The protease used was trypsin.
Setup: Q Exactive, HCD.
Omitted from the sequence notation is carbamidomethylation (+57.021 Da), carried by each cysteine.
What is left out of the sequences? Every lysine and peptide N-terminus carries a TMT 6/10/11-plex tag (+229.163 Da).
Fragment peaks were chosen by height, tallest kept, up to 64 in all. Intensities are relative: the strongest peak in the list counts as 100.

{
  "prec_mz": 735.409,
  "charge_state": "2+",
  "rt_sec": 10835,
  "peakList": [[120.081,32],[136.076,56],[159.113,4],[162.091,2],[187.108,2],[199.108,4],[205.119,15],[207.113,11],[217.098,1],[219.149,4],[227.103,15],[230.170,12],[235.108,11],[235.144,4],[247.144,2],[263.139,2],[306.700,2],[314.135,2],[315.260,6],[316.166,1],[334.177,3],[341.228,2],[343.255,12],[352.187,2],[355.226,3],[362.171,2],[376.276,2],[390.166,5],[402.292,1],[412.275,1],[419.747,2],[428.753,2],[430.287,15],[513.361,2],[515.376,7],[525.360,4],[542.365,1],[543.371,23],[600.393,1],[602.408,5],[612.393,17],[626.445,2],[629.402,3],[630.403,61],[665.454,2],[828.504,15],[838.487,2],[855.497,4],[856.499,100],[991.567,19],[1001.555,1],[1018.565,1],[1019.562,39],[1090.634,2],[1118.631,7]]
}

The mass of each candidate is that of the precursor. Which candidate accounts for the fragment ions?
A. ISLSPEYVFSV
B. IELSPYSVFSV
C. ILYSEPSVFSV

A, ISLSPEYVFSV. Ion matches (b and y): 9 for A, 5 for B and 5 for C.

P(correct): 99%
Annotation:
205.119 y2
352.187 y3
343.255 b1
430.287 b2
543.371 b3
630.403 b4
856.499 b6
1019.562 b7
1118.631 b8
187.108 y2-H2O
334.177 y3-H2O
412.275 b2-H2O
525.360 b3-H2O
612.393 b4-H2O
838.487 b6-H2O
1001.555 b7-H2O
315.260 a1
402.292 a2
515.376 a3
602.408 a4
828.504 a6
991.567 a7
1090.634 a8
199.108 int. PE-CO
207.113 int. FS-CO
217.098 int. FS-H2O
219.149 int. VF-CO
227.103 int. PE
235.108 int. FS
235.144 int. YV-CO
247.144 int. VF
263.139 int. YV
314.135 int. SPE
390.166 int. PEY
120.081 immonium F
136.076 immonium Y
230.170 intact tag